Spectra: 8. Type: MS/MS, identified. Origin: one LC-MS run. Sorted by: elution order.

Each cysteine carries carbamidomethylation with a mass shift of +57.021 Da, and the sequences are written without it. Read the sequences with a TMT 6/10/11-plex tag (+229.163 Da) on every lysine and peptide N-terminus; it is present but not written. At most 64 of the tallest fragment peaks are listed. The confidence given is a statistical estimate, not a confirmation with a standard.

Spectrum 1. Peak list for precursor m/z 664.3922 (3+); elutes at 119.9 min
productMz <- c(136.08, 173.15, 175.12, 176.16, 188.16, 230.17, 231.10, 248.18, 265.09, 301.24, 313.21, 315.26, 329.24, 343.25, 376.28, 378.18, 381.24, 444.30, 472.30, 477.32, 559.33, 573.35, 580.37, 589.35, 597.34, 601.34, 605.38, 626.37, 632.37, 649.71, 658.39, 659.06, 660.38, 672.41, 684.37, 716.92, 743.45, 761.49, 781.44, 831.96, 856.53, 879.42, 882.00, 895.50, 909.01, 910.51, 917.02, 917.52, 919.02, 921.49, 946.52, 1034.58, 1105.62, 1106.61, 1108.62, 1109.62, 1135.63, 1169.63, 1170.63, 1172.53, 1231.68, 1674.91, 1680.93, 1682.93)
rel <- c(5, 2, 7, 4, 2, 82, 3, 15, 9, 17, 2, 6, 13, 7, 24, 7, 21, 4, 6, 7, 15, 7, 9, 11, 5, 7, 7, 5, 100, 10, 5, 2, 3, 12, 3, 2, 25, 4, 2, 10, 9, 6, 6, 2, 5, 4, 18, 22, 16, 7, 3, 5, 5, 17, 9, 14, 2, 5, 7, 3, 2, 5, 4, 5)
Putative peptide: VTELALTASDRQTK
Estimated confidence: 99%
Matched intensity: 41%
Bond coverage: 11 of 13
Protein: DNA-dependent protein kinase catalytic subunit (PRKDC, P78527)
Interpreted peaks: 376.28 -> y1; 477.32 -> y2; 605.38 -> y3; 761.49 -> y4; 381.24 -> y4^2; 1034.58 -> y7; 1135.63 -> y8; 660.38 -> y10^2; 716.92 -> y11^2; 781.44 -> y12^2; 831.96 -> y13^2; 329.24 -> b1; 559.33 -> b3; 672.41 -> b4; 743.45 -> b5; 856.53 -> b6; 946.52 -> y6-NH3; 1231.68 -> y9-NH3; 301.24 -> a1; 658.39 -> parent-H2O^3; 230.17 -> cleaved tag

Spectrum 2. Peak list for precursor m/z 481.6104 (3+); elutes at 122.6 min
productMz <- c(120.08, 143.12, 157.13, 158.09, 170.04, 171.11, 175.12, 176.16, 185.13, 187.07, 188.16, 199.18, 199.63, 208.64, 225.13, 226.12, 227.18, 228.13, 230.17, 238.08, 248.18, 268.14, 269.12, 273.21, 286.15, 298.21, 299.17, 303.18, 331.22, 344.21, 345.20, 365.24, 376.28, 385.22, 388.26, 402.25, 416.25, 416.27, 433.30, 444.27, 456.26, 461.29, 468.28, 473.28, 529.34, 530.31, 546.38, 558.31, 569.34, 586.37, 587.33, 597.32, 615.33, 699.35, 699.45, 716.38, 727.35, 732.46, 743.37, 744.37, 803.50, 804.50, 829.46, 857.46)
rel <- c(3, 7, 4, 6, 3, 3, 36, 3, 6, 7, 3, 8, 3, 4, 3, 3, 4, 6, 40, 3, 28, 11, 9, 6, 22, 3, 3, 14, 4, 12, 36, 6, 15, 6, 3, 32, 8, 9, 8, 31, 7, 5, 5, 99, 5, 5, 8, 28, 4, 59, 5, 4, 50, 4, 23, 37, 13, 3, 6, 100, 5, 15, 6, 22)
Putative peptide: DVNGELIAVQR
Estimated confidence: 99%
Matched intensity: 79%
Bond coverage: 10 of 10
Protein: DNA repair protein RAD50 (RAD50, Q92878)
Interpreted peaks: 175.12 -> y1; 303.18 -> y2; 402.25 -> y3; 473.28 -> y4; 586.37 -> y5; 699.45 -> y6; 345.20 -> b1; 444.27 -> b2; 558.31 -> b3; 615.33 -> b4; 744.37 -> b5; 857.46 -> b6; 158.09 -> y1-NH3; 286.15 -> y2-NH3; 385.22 -> y3-NH3; 456.26 -> y4-NH3; 569.34 -> y5-NH3; 597.32 -> b4-H2O; 727.35 -> b5-NH3; 416.27 -> a2; 530.31 -> a3; 716.38 -> a5; 829.46 -> a6; 143.12 -> int. AV-CO; 157.13 -> int. IA-CO; 171.11 -> int. AV; 185.13 -> int. IA; 187.07 -> int. GE; 199.18 -> int. LI-CO; 227.18 -> int. LI; 228.13 -> int. VQ; 298.21 -> int. LIA; 299.17 -> int. AVQ; 230.17 -> cleaved tag

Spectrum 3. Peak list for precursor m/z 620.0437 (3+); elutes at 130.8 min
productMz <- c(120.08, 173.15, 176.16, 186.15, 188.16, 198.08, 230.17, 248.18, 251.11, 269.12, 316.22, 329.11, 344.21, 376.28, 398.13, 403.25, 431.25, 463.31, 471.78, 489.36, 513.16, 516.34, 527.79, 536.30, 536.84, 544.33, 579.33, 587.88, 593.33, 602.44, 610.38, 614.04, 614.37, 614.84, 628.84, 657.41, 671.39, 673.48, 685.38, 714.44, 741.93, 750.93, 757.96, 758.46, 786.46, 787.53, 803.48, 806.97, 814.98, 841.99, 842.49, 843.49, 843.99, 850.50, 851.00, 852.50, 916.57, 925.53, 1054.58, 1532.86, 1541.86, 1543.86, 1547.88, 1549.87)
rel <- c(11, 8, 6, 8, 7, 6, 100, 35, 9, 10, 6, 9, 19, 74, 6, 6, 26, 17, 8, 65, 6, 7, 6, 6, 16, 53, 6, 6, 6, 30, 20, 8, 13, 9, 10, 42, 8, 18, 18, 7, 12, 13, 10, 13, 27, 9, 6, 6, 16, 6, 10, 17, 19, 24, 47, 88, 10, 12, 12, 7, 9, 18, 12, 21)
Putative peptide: NSLLERENALLK
Estimated confidence: 99%
Matched intensity: 56%
Bond coverage: 11 of 11
Protein: TSC22 domain family protein 2 (TSC22D2, O75157)
Interpreted peaks: 376.28 -> y1; 489.36 -> y2; 602.44 -> y3; 673.48 -> y4; 787.53 -> y5; 916.57 -> y6; 536.84 -> y7^2; 714.44 -> y10^2; 757.96 -> y11^2; 344.21 -> b1; 431.25 -> b2; 544.33 -> b3; 657.41 -> b4; 786.46 -> b5; 471.78 -> b6^2; 536.30 -> b7^2; 593.33 -> b8^2; 628.84 -> b9^2; 685.38 -> b10^2; 741.93 -> b11^2; 925.53 -> b6-NH3; 1054.58 -> b7-NH3; 527.79 -> b7-NH3^2; 316.22 -> a1; 403.25 -> a2; 516.34 -> a3; 758.46 -> a5; 614.04 -> parent-H2O^3; 614.37 -> parent-NH3^3; 230.17 -> cleaved tag

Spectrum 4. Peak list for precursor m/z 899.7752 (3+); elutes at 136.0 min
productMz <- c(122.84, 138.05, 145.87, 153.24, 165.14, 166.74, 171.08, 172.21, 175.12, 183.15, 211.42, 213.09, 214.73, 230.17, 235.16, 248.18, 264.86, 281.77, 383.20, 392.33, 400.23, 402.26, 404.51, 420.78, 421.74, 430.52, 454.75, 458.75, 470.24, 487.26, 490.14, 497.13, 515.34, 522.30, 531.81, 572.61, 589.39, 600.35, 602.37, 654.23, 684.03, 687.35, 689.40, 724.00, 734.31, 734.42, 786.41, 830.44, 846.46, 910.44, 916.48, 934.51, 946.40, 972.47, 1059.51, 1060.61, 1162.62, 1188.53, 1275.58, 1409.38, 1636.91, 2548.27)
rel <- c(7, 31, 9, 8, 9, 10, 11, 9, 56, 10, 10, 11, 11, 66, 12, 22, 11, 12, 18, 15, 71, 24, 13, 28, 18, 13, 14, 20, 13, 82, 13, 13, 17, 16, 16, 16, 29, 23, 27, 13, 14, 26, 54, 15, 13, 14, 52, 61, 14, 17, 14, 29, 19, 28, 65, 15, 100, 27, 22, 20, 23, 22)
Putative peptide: ATLSSTSGLDLM[+15.9949]SESGEGEISPQR
Estimated confidence: 99%
Matched intensity: 50%
Bond coverage: 14 of 23
Protein: LIM domain only protein 7 (LMO7, Q8WWI1)
Interpreted peaks: 175.12 -> y1; 400.23 -> y3; 487.26 -> y4; 600.35 -> y5; 786.41 -> y7; 972.47 -> y9; 1059.51 -> y10; 1275.58 -> y12; 402.26 -> b2; 515.34 -> b3; 602.37 -> b4; 689.40 -> b5; 934.51 -> b8; 1162.62 -> b10; 383.20 -> y3-NH3; 470.24 -> y4-NH3; 230.17 -> cleaved tag

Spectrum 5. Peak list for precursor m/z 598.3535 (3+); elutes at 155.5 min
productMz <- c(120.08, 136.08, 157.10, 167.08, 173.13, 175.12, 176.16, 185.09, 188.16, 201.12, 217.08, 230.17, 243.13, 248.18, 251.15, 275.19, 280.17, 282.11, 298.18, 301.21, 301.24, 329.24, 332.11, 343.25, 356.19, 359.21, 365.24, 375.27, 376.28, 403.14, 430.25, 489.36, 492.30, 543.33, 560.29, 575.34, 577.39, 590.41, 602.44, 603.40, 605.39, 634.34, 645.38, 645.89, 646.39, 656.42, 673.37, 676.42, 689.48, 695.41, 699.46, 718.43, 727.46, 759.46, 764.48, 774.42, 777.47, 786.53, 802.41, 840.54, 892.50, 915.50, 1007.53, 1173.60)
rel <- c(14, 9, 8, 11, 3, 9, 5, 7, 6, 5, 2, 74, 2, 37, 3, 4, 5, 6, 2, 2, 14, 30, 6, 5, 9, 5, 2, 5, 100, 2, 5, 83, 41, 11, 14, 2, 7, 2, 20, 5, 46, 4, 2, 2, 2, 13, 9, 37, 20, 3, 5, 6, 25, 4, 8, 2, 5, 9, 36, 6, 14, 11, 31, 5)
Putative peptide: VYLATDDPSLLK
Estimated confidence: 99%
Matched intensity: 68%
Bond coverage: 11 of 11
Protein: Alpha-(1,6)-fucosyltransferase (FUT8, Q9BYC5)
Interpreted peaks: 376.28 -> y1; 489.36 -> y2; 602.44 -> y3; 689.48 -> y4; 786.53 -> y5; 329.24 -> b1; 492.30 -> b2; 605.39 -> b3; 676.42 -> b4; 777.47 -> b5; 892.50 -> b6; 1007.53 -> b7; 759.46 -> b5-H2O; 1173.60 -> b9-H2O; 301.24 -> a1; 577.39 -> a3; 157.10 -> int. PS-CO; 167.08 -> int. PS-H2O; 173.13 -> int. SL-CO; 185.09 -> int. PS; 201.12 -> int. SL; 217.08 -> int. TD; 280.17 -> int. PSL-H2O; 298.18 -> int. PSL; 332.11 -> int. TDD; 403.14 -> int. ATDD; 136.08 -> Y immonium; 230.17 -> cleaved tag

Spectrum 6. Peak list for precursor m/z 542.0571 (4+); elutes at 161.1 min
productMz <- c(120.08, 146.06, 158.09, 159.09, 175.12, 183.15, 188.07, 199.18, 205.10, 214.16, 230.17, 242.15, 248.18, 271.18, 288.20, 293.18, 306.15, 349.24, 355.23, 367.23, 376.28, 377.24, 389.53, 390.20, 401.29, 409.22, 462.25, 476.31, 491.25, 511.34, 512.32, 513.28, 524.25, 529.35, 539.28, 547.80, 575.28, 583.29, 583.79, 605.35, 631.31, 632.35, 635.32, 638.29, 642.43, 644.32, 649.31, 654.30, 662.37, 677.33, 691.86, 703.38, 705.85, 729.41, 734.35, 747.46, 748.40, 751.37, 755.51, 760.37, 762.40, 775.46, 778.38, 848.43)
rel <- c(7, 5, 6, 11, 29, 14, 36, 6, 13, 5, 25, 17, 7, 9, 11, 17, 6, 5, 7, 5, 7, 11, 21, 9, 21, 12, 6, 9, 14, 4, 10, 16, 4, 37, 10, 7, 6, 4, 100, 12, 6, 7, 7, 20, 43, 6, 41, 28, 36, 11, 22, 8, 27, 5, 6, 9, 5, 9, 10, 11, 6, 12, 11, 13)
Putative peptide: HGDDLRQDMLILQILR
Estimated confidence: 99%
Matched intensity: 55%
Bond coverage: 12 of 15
Protein: Phosphatidylinositol 4,5-bisphosphate 3-kinase catalytic subunit gamma isoform (PIK3CG, P48736)
Interpreted peaks: 175.12 -> y1; 288.20 -> y2; 401.29 -> y3; 529.35 -> y4; 642.43 -> y5; 755.51 -> y6; 367.23 -> b1; 539.28 -> b3; 654.30 -> b4; 462.25 -> b6^2; 583.79 -> b8^2; 389.53 -> b8^3; 649.31 -> b9^2; 705.85 -> b10^2; 762.40 -> b11^2; 158.09 -> y1-NH3; 271.18 -> y2-NH3; 511.34 -> y4-H2O; 512.32 -> y4-NH3; 747.46 -> y12-H2O^2; 575.28 -> b8-NH3^2; 214.16 -> int. LQ-CO; 242.15 -> int. LQ; 355.23 -> int. ILQ; 513.28 -> int. DLRQ; 230.17 -> cleaved tag

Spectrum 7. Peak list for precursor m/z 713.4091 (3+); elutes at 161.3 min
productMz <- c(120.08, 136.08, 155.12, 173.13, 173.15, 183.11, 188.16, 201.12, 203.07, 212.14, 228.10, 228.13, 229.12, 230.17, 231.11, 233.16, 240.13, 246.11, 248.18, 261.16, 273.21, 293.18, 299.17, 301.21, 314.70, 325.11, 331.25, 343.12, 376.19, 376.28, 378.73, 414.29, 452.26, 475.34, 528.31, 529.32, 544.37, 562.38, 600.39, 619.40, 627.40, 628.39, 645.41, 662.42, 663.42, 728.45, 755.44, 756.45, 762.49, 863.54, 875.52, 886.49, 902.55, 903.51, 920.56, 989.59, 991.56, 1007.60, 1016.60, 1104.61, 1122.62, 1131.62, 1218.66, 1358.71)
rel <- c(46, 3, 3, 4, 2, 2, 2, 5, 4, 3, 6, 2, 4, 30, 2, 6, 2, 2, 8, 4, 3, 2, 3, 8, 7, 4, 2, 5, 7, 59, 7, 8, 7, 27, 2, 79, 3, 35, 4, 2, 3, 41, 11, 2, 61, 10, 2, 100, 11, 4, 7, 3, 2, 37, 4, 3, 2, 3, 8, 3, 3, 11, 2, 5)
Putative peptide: ALDVQFLDSGTVTSVK
Estimated confidence: 99%
Matched intensity: 90%
Bond coverage: 15 of 15
Protein: Tudor domain-containing protein 7 (TDRD7, Q8NHU6)
Interpreted peaks: 376.28 -> y1; 475.34 -> y2; 562.38 -> y3; 663.42 -> y4; 762.49 -> y5; 863.54 -> y6; 920.56 -> y7; 1007.60 -> y8; 1122.62 -> y9; 301.21 -> b1; 414.29 -> b2; 529.32 -> b3; 628.39 -> b4; 756.45 -> b5; 903.51 -> b6; 1016.60 -> b7; 1131.62 -> b8; 1218.66 -> b9; 544.37 -> y3-H2O; 645.41 -> y4-H2O; 902.55 -> y7-H2O; 989.59 -> y8-H2O; 1104.61 -> y9-H2O; 886.49 -> b6-NH3; 1358.71 -> b11-H2O; 273.21 -> a1; 600.39 -> a4; 728.45 -> a5; 875.52 -> a6; 173.13 -> int. TV-CO; 183.11 -> int. TV-H2O; 201.12 -> int. TV; 203.07 -> int. DS; 228.10 -> int. SGT-H2O; 228.13 -> int. VQ; 229.12 -> int. LD; 233.16 -> int. FL-CO; 246.11 -> int. SGT; 261.16 -> int. FL; 376.19 -> int. FLD; 120.08 -> F immonium; 230.17 -> cleaved tag

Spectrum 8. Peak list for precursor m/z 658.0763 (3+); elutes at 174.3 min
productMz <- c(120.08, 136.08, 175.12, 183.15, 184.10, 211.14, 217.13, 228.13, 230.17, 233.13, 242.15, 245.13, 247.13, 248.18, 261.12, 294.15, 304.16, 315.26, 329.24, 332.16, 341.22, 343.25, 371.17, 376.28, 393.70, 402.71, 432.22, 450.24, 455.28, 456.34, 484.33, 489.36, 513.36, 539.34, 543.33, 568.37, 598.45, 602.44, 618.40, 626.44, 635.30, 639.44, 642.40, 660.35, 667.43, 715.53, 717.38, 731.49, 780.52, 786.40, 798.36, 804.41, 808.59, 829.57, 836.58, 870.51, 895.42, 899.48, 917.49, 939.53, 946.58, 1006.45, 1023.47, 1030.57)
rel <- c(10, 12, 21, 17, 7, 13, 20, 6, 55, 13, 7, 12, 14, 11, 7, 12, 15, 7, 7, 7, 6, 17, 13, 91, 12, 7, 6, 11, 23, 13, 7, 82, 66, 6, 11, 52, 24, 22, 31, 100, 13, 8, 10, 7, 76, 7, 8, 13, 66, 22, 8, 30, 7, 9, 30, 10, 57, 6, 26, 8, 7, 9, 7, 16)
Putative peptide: SNTQGSILINLLLK
Estimated confidence: 99%
Matched intensity: 29%
Bond coverage: 10 of 13
Protein: ATR-interacting protein (ATRIP, Q8WXE1)
Interpreted peaks: 376.28 -> y1; 489.36 -> y2; 602.44 -> y3; 715.53 -> y4; 829.57 -> y5; 660.35 -> b4; 717.38 -> b5; 804.41 -> b6; 917.49 -> b7; 1030.57 -> b8; 786.40 -> b6-H2O; 899.48 -> b7-H2O; 341.22 -> int. LIN; 230.17 -> cleaved tag

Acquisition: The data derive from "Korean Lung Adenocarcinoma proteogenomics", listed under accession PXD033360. The sample was obtained from Homo sapiens. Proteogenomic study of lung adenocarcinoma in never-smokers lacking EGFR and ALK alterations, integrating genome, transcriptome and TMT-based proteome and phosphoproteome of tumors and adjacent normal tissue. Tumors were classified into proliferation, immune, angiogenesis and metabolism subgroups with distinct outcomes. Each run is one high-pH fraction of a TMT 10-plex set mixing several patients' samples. Conditions of this sample: material: lung tissue; clinical group: never-smoker lung adenocarcinoma without EGFR or ALK alteration; extract: tryptic peptides, high-pH reversed-phase fraction, global proteome; fraction: 3. The peptides result from digestion with trypsin. Fragmentation by HCD; spectra measured on Q Exactive.